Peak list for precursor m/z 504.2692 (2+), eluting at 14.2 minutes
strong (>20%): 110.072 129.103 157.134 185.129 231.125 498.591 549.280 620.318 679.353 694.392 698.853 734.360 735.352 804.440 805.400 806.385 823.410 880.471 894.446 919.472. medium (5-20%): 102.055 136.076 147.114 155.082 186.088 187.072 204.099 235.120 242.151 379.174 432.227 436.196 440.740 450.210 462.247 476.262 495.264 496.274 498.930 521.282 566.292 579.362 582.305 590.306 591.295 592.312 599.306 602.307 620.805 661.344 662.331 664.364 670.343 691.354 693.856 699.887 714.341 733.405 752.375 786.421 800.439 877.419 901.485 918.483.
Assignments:
  204.099 y2 +NA
  582.305 y6
  679.353 y7 +P
  823.410 y9 +GS
  894.446 y10 +A
  185.129 b2 +LA
  242.151 b3 +G
  620.318 b7
  733.405 b8 +L
  804.440 b9 +A
  918.483 b10 +N
  186.088 y2-H2O
  187.072 y2-NH3
  662.331 y7-NH3
  805.400 y9-H2O
  806.385 y9-NH3
  877.419 y10-NH3
  602.307 b7-H2O
  157.134 a2
  495.264 prec-H2O^2
  235.120 int PH
  379.174 int GSPH
  476.262 int PHGLA
  590.306 int PHGLAN
  110.072 immonium H
Matches: {"LAGSPHGLANA": "confident"}
Modified residues: none
Elemental formula: C43H70N14O14
Calculated mass: 1006.5196 Da
Intensity explained: 54%
Measured neutral mass: 1006.524 Da
Peptide ends: one end was not made by the enzyme
Residues the ladder does not order: H6-G7

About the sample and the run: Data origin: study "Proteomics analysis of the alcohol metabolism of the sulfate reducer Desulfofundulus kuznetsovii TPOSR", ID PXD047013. Organism: Desulfofundulus sp. TPOSR. Conditions of this sample: strain: TPOSR (DSM 110707); genome: GCF_011393055.1; material: cells; treatment: lactate (20 mM) as electron donor; time: mid-exponential phase. The peptides come from proteins digested with trypsin. Measured on Orbitrap Exploris 480 (HCD).